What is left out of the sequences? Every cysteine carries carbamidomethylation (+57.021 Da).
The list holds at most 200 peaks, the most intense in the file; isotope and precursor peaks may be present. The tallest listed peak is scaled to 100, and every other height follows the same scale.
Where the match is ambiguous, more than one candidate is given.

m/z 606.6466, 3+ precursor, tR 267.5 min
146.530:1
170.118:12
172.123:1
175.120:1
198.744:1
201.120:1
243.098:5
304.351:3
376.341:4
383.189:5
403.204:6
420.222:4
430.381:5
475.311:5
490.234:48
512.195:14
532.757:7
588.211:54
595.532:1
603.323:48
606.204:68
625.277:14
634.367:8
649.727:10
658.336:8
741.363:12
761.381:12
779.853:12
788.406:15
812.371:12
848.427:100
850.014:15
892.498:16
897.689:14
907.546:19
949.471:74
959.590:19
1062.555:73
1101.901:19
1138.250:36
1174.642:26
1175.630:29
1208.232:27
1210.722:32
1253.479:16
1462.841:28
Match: [Acetyl]-AEEGTLILTSSAISNGGR
Confidence: confident
Modifications: acetylation on the N-terminus; Calculated monoisotopic mass: 1816.9167 Da; Cleavages seen: 10 of 17; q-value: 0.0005; Species: Physcomitrium patens; Neutral mass: 1816.918 Da
Identified fragments: [(848.427, "y9"), (949.471, "y10"), (1062.555, "y11"), (490.234, "y5"), (603.323, "y6"), (1175.630, "y12"), (788.406, "y16(2+)"), (625.277, "b6-H2O"), (512.195, "b5-H2O"), (761.381, "y8"), (403.204, "y4"), (243.098, "b2"), (175.120, "y1")]

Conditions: The sample was obtained from Physcomitrium patens. enzyme=trypsin. Mass spectrometer: LTQ Orbitrap Velos.